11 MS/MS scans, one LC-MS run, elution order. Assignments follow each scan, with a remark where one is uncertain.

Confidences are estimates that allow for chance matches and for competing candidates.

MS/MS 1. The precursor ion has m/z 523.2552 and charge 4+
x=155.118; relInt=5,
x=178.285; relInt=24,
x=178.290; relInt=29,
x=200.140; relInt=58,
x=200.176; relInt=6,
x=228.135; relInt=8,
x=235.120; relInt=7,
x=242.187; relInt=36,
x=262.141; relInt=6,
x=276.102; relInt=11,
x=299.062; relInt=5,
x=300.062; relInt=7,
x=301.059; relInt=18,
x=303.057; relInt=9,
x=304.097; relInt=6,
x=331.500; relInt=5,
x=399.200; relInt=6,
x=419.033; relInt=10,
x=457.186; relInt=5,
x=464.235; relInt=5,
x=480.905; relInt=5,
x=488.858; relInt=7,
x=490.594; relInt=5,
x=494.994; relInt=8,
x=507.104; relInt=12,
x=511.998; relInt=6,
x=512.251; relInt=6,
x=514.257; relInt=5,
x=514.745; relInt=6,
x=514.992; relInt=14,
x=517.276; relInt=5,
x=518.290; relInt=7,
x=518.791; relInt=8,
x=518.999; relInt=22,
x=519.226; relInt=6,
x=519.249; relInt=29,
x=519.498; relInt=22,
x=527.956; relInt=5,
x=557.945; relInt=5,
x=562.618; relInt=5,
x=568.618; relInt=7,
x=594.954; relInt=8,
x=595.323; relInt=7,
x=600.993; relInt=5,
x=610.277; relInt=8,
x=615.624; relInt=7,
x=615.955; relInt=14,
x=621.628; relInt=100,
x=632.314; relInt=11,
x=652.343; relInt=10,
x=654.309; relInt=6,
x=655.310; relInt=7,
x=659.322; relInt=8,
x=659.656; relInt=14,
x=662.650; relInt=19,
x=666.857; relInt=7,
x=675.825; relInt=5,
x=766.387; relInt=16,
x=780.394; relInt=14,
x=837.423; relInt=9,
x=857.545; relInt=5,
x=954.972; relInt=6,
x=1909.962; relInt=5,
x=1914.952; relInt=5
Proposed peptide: NIC(+57.02)E(+14.02)C(+57.02)SKPHIANGPVHDK
Assignment confidence: 90%
Ions assigned:
a(2)	200.140
b(2)	228.135
y(2)	262.141
y(3)	399.200
p-NH3 4+	518.999
internal E(+14.02)C(+57.02)SK	519.226
p-NH3 4+ 13C	519.249
p-NH3 4+ 13C2	519.498
y(5)	595.323
y(16) 3+	621.628
y(6)	652.343
y(17) 3+	659.322
y(17) 3+ 13C	659.656
y(7)	766.387
y(14) 2+	780.394
y(8)	837.423

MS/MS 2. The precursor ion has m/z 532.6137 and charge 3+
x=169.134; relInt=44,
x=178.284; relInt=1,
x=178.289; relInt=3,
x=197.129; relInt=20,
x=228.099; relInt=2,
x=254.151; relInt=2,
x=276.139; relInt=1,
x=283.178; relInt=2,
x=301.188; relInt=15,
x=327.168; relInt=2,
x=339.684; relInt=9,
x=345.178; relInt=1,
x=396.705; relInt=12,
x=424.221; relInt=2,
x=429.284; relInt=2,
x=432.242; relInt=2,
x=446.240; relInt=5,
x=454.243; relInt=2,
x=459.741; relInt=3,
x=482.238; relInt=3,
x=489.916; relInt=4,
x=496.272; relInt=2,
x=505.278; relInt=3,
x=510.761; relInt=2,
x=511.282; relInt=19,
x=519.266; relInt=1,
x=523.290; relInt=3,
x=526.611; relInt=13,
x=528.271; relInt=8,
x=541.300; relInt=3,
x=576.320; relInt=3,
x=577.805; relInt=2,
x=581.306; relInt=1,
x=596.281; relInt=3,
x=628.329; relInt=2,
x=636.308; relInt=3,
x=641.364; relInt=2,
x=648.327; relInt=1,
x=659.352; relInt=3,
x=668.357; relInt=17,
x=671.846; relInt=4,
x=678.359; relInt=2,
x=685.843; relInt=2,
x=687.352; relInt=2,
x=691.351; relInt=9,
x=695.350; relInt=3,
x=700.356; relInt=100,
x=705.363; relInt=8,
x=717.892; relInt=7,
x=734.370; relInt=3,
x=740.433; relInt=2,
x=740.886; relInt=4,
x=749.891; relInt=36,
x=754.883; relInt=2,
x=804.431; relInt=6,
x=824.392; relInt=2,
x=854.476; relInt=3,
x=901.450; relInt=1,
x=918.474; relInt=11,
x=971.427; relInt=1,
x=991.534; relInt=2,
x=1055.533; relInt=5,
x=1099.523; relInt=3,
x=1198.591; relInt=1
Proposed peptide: PVGSTVHNVEM(+15.99)KPGK
Assignment confidence: 99%
Ions assigned:
a(2)	169.134
b(2)	197.129
b(3)	254.151
internal M(+15.99)K	276.139
y(3)-H2O	283.178
y(3)	301.188
b(7) 2+	339.684
internal VGST	345.178
b(8) 2+	396.705
b(5)-H2O	424.221
y(4)	429.284
b(9) 2+	446.240
y(8) 2+	459.741
y(9)-CH4SO 2+	496.272
b(10) 2+	510.761
p-CH4SO 3+	511.282
y(9)-H2O 2+	519.266
b(6)-H2O	523.290
p-H2O 3+	526.611
y(9) 2+	528.271
b(6)	541.300
y(5)	576.320
y(10) 2+	577.805
y(11) 2+	628.329
y(6)-CH4SO	641.364
b(12) 2+	648.327
y(13)-CH4SO 2+	668.357
y(12) 2+	671.846
b(7)	678.359
y(6)-H2O	687.352
y(13)-H2O 2+	691.351
y(13) 2+	700.356
y(6)	705.363
y(14)-CH4SO 2+	717.892
y(7)-CH4SO	740.433
y(14)-H2O 2+	740.886
y(14) 2+	749.891
y(7)	804.431
y(8)-CH4SO	854.476
y(8)-NH3	901.450
y(8)	918.474
y(9)-CH4SO	991.534
y(9)	1055.533

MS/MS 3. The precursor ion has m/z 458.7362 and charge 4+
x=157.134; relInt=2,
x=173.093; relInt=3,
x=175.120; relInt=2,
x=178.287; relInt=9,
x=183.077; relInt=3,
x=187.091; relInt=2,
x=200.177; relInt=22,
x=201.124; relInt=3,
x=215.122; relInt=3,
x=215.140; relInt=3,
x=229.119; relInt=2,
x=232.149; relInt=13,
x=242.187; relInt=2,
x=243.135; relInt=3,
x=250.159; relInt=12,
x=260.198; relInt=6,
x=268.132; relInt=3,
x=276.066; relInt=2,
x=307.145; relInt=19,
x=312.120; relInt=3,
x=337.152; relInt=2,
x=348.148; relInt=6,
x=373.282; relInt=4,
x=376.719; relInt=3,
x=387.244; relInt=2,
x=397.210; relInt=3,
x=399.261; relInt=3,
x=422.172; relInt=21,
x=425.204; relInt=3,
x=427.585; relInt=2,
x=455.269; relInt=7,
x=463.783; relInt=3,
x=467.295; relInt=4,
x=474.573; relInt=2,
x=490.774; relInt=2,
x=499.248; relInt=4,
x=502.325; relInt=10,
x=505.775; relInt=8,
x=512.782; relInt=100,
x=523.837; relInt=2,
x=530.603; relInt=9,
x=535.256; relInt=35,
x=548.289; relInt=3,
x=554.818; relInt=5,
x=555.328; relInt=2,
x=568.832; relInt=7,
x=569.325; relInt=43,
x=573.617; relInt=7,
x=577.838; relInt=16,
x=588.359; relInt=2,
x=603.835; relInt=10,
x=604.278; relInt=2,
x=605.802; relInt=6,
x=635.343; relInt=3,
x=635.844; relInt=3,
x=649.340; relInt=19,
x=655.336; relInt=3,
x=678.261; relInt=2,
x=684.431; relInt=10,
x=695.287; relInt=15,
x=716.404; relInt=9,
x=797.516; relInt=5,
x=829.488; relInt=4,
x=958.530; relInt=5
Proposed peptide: RLE(+14.02)ARPTADLC(+57.02)IDC(+57.02)K
Assignment confidence: 20%
Competing matches: RLEAR(+14.02)PTADLC(+57.02)IDC(+57.02)K (prob. 10%); R(+14.02)LEARPTADLC(+57.02)IDC(+57.02)K (prob. 10%)
Ions assigned (first sequence):
internal TA	173.093
internal DL-CO	201.124
internal DL	229.119
y(4) 2+	268.132
internal DC(+57.02)	276.066
y(2)	307.145
y(5) 2+	348.148
y(3)	422.172
b(8) 2+	455.269
b(9) 2+	512.782
y(4)	535.256
b(10) 2+	569.325
b(11) 2+	649.340
y(5)-NH3	678.261
y(5)	695.287

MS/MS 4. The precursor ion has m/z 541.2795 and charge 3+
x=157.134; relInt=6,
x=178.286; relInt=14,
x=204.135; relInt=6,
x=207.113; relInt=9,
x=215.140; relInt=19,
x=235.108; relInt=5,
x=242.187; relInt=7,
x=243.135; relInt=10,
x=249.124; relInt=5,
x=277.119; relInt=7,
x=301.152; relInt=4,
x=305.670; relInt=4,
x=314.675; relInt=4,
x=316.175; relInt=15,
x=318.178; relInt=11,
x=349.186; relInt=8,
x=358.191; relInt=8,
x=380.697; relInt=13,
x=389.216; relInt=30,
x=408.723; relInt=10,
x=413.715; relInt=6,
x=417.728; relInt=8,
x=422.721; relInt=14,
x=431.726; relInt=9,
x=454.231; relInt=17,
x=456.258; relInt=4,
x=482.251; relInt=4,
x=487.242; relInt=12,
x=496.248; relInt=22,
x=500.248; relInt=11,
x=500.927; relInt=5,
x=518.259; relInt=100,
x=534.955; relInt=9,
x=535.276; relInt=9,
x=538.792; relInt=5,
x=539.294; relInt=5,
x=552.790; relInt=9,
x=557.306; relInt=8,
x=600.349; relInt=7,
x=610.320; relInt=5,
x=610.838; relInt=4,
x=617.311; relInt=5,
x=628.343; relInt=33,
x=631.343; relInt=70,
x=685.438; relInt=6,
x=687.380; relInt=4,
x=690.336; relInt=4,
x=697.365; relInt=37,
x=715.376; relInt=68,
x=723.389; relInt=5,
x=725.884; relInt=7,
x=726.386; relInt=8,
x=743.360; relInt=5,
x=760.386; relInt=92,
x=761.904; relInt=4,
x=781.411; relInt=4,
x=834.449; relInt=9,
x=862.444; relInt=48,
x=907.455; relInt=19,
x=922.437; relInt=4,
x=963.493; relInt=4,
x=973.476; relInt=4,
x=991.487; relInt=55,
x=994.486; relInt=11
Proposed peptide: not identified

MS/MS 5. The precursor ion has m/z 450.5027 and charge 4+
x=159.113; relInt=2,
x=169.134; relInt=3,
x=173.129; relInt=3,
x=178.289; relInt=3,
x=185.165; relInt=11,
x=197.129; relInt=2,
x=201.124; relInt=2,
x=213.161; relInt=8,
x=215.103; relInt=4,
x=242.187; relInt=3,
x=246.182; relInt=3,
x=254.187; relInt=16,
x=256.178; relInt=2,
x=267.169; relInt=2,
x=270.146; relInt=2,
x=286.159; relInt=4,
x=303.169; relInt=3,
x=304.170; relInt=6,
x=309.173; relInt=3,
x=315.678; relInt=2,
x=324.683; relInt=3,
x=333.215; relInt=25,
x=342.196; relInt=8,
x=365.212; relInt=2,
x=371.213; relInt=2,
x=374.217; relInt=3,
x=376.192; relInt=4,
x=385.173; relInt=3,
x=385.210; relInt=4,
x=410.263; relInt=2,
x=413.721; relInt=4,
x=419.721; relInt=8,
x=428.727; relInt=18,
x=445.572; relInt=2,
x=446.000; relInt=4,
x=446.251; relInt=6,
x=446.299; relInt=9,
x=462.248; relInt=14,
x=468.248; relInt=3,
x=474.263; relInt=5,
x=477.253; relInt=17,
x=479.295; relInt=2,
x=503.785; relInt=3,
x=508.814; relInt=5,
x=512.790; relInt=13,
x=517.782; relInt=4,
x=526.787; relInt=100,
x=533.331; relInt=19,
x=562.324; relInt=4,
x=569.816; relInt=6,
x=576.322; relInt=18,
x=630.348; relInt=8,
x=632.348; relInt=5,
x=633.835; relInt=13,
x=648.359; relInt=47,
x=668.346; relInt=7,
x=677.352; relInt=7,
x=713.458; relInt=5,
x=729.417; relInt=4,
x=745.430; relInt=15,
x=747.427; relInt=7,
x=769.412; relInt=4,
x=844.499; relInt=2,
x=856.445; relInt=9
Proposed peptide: RVFQTHSPVVDSISVK
Assignment confidence: 99%
Ions assigned:
internal PV-CO	169.134
internal SI-CO	173.129
internal PV	197.129
internal SI	201.124
internal VD	215.103
y(2)	246.182
b(2)	256.178
y(5) 2+	267.169
y(6)-H2O 2+	315.678
y(6) 2+	324.683
y(3)	333.215
y(7)-H2O 2+	365.212
y(7) 2+	374.217
b(6) 2+	385.210
b(7)-H2O 2+	419.721
b(7) 2+	428.727
p-H2O 4+	446.000
p-H2O 4+ 13C	446.251
y(4)	446.299
b(8)-H2O 2+	468.248
b(8) 2+	477.253
b(9)-H2O 2+	517.782
b(9) 2+	526.787
y(5)	533.331
b(10) 2+	576.322
y(6)-H2O	630.348
b(5)	632.348
b(11) 2+	633.835
y(6)	648.359
b(12)-H2O 2+	668.346
b(12) 2+	677.352
y(7)-H2O	729.417
y(7)	747.427
b(6)	769.412
b(7)	856.445

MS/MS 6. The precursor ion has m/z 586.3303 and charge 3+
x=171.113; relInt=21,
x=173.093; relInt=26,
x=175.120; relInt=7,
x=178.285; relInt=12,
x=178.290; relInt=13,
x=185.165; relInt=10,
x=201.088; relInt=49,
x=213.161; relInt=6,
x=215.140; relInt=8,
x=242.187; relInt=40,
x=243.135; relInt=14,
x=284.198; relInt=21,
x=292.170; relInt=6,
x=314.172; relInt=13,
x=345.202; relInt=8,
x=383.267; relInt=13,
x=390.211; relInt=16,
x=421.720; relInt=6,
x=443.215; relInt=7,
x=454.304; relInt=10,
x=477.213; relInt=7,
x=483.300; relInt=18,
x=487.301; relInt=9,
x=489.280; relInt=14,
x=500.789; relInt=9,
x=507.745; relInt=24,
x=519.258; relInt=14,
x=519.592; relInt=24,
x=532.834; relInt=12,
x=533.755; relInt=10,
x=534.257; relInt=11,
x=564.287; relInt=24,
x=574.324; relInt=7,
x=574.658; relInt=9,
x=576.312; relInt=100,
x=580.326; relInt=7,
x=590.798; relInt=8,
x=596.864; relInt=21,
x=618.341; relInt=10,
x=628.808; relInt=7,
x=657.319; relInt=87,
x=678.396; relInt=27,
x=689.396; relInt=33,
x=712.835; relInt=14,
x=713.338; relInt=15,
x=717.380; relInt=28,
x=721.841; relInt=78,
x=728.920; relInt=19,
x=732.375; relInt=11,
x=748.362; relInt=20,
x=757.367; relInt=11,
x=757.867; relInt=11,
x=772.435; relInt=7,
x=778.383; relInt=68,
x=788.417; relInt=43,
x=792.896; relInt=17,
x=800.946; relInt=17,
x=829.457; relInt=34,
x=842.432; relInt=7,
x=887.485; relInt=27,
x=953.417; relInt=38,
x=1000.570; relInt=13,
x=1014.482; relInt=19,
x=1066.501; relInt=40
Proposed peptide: VGGSTYQVPVE(+14.02)VRPVR
Assignment confidence: 25%
Competing matches: VGGSTYQVPVEVR(+14.02)PVR (prob. 15%)
Ions assigned (first sequence):
y(1)	175.120
y(8) 2+	483.300
y(9) 2+	532.834
p-H2O 3+	580.326
y(10) 2+	596.864
y(11) 2+	678.396
y(12) 2+	728.920
y(13) 2+	772.435
y(14) 2+	800.946
y(15) 2+	829.457

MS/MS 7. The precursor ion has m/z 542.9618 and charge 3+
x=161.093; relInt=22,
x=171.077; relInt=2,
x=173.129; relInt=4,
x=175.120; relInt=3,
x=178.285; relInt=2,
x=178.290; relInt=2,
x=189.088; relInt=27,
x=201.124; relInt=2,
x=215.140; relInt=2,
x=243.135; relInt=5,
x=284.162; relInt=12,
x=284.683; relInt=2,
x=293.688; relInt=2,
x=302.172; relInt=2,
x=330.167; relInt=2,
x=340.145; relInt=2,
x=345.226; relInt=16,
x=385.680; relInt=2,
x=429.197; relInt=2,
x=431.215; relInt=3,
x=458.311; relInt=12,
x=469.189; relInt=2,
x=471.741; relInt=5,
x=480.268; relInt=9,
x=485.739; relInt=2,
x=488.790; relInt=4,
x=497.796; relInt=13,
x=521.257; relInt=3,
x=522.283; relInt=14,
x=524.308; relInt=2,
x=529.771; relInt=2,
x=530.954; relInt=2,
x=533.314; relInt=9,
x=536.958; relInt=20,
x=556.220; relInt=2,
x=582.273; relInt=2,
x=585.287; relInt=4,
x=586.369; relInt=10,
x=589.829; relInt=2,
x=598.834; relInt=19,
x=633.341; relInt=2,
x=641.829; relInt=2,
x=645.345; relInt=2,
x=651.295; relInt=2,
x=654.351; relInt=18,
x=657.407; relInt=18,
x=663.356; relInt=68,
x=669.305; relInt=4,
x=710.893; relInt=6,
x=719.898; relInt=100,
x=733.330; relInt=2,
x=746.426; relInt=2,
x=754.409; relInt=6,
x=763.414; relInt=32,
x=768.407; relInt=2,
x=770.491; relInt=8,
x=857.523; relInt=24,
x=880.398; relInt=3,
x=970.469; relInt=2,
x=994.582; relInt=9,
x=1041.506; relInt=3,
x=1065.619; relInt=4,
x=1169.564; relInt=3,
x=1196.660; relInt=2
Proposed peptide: TSIEMAHSLAQIGVR(+14.02)
Assignment confidence: 70%
Ions assigned:
a(2)	161.093
b(2)-H2O	171.077
internal SI-CO	173.129
b(2)	189.088
internal SI	201.124
internal IE-CO	215.140
internal IE	243.135
b(3)-H2O	284.162
y(5) 2+	293.688
b(3)	302.172
internal SIE	330.167
internal MAH	340.145
y(3)	345.226
b(7) 2+	385.680
b(8) 2+	429.197
b(4)	431.215
y(4)	458.311
internal EMAH	469.189
y(13) 3+	480.268
b(9) 2+	485.739
y(9)-H2O 2+	488.790
y(9) 2+	497.796
b(10) 2+	521.257
y(10)-H2O 2+	524.308
y(10) 2+	533.314
p-H2O 3+	536.958
b(11) 2+	585.287
y(5)	586.369
y(11)-H2O 2+	589.829
y(11) 2+	598.834
b(12) 2+	641.829
y(12)-H2O 2+	654.351
y(6)	657.407
y(12) 2+	663.356
y(13)-H2O 2+	710.893
y(13) 2+	719.898
y(14)-H2O 2+	754.409
y(14) 2+	763.414
y(7)	770.491
y(8)	857.523
b(9)	970.469
y(9)	994.582
b(10)	1041.506
y(10)	1065.619
b(11)	1169.564
y(11)	1196.660

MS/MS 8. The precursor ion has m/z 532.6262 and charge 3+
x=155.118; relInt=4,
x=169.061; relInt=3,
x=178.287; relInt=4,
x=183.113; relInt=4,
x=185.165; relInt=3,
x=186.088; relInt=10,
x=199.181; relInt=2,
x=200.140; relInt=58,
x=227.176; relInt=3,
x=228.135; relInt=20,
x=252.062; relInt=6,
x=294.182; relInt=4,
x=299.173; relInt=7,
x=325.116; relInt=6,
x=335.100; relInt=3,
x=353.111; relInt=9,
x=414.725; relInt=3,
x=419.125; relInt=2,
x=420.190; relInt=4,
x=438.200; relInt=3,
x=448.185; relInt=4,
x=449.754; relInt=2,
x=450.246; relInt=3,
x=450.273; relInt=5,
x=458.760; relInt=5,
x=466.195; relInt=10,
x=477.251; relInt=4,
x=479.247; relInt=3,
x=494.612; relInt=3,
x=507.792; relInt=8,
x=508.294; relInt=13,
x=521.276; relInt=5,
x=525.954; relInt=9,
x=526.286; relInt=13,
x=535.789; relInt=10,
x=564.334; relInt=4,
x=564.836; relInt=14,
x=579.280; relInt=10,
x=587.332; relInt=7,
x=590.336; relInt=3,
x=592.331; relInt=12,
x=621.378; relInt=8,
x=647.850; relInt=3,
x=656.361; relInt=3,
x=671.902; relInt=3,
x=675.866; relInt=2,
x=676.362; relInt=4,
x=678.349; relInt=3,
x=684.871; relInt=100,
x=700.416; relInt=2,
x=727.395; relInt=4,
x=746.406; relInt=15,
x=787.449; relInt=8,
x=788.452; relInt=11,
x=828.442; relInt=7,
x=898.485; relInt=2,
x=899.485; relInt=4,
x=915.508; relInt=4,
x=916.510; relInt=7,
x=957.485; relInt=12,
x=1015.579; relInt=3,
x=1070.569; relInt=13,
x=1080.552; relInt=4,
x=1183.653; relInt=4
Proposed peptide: NIGQILETHLGMAAK
Assignment confidence: 99%
Ions assigned:
internal GQ	186.088
internal IL-CO	199.181
a(2)	200.140
internal IL	227.176
b(2)	228.135
internal IGQ	299.173
y(8) 2+	414.725
y(5)	477.251
y(9) 2+	479.247
y(14) 3+	494.612
b(5)-H2O	508.294
y(10) 2+	535.789
y(6)	590.336
y(11) 2+	592.331
b(6)-H2O	621.378
y(12)-NH3 2+	647.850
y(12) 2+	656.361
y(13)-H2O 2+	675.866
y(13)-NH3 2+	676.362
y(13) 2+	684.871
y(7)	727.395
y(8)	828.442
y(9)	957.485
y(10)	1070.569
y(11)	1183.653

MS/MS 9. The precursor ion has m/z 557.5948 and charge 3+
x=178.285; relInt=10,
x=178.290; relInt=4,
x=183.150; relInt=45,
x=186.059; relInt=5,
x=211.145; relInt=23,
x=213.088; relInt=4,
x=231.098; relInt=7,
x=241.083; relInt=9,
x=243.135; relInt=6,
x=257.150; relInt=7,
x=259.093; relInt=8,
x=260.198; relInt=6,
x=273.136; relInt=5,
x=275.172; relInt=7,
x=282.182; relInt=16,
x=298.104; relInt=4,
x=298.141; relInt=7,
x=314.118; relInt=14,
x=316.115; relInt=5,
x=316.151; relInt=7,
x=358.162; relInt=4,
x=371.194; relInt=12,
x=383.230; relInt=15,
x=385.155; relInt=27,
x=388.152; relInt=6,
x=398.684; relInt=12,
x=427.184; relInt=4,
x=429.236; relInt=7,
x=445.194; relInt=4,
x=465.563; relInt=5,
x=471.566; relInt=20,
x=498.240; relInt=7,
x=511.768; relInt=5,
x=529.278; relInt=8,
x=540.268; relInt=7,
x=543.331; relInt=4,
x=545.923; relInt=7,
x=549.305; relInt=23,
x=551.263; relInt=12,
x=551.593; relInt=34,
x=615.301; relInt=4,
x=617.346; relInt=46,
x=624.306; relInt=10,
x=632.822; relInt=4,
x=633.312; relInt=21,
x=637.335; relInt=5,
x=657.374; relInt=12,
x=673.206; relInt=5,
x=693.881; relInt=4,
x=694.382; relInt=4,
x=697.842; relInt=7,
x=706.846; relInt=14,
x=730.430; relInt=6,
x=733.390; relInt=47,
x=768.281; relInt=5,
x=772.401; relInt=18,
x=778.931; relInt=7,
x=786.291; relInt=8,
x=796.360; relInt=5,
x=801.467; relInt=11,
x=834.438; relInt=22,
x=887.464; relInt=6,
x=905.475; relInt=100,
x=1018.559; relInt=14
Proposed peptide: EEFGGELIDGGPWLK + an aluminium ion in place of three protons (+23.958 Da) (site open)
Assignment confidence: 90%
Ions assigned:
a(2)	231.098
b(2)-H2O	241.083
b(2)	259.093
y(2)	260.198
b(3)-H2O	388.152
y(7) 2+	398.684
y(13) 3+	471.566
y(9) 2+	511.768
y(4)	543.331
p-H2O 3+	551.593
y(12)-H2O 2+	624.306
y(12) 2+	633.312
y(6)	657.374
y(13)-H2O 2+	697.842
y(13) 2+	706.846
y(7)	796.360

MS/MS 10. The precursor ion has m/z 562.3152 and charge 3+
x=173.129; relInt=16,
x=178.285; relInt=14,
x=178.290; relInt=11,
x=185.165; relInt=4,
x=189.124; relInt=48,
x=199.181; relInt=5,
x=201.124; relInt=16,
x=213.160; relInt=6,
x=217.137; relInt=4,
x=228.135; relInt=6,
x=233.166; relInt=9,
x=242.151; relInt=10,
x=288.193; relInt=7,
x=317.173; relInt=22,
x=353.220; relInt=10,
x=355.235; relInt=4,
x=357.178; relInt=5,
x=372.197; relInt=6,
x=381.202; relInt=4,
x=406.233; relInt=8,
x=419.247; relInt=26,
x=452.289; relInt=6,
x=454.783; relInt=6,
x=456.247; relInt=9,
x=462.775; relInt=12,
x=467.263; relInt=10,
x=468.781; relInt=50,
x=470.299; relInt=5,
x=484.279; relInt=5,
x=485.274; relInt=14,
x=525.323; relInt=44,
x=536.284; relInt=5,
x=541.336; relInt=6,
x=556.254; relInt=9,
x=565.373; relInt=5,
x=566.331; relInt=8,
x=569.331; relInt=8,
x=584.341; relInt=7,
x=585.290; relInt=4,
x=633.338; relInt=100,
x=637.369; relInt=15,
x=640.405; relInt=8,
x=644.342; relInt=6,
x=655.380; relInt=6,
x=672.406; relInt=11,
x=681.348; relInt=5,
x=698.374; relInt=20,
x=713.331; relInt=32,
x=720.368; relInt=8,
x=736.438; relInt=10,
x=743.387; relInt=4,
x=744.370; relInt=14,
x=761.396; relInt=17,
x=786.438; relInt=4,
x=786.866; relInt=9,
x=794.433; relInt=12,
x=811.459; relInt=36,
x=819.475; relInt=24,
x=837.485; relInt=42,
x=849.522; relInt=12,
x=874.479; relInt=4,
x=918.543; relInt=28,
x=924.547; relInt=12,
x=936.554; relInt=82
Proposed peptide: LNEVIELLQPAW(+3.99)QK
Assignment confidence: 80%
Ions assigned:
b(2)	228.135
y(5) 2+	317.173
internal LLQ	355.235
b(3)	357.178
y(6) 2+	381.202
internal LLQP	452.289
b(4)	456.247
internal ELLQ	484.279
y(4)	536.284
a(5)	541.336
b(5)	569.331
y(5)	633.338
b(6)-NH3	681.348
b(6)	698.374
y(6)-NH3	744.370
y(6)	761.396
b(7)-NH3	794.433
b(7)	811.459
y(7)	874.479
b(8)	924.547

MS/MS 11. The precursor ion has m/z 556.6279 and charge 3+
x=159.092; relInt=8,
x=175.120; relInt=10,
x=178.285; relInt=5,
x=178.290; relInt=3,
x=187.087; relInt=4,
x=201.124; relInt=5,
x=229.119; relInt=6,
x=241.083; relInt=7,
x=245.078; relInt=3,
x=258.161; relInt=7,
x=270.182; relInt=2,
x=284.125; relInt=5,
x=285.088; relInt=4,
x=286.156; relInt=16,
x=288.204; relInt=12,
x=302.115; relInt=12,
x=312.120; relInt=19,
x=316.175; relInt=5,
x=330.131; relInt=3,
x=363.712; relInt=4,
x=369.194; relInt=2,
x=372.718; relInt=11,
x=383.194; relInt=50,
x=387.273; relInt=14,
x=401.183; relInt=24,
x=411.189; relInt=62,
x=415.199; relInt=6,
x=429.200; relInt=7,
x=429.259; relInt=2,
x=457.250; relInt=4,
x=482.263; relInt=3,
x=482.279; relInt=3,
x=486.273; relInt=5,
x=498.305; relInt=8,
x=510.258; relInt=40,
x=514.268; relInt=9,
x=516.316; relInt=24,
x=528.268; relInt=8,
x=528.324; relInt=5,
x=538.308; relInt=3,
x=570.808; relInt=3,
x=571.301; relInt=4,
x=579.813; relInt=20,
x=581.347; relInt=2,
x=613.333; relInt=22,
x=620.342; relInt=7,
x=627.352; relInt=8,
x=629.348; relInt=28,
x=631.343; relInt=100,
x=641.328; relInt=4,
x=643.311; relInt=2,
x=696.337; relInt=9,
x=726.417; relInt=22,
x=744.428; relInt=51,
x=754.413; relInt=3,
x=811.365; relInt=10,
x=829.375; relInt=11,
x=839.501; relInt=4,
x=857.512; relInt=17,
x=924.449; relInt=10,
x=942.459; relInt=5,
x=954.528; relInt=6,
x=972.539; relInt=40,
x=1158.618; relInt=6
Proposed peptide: not identified

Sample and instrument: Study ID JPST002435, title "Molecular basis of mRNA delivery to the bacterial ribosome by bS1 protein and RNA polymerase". The sample derives from Escherichia coli. Experimental condition: fraction: peptide SEC fraction 10. Proteolysis: trypsin. Instrument used: Orbitrap Fusion Lumos. Fragmentation used: HCD.